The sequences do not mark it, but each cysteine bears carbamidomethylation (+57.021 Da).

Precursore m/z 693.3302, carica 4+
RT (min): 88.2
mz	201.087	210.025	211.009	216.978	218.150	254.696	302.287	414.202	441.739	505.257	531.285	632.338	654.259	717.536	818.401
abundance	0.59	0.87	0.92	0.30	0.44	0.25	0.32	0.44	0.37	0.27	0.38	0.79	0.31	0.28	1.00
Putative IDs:
#1 QLVGAAAAAEAAAADGSGGGGGGGGAGETQGQAK: 0.60
Observed mass: 2769.292 Da
Explained peaks:
y2+ +AK: 218.15
y5+ +QGQ: 531.29
y6+ +T: 632.34
y8+ +GE: 818.40

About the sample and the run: In terms of species, the sample is from Chlamydomonas reinhardtii. Methanol/ammonium acetate precipitation, DTT reduction, iodoacetamide alkylation, trypsin digestion; nanoLC (C18, 160 min gradient) on Q Exactive Plus, positive mode DDA, HCD top10. Protease for the digest: trypsin.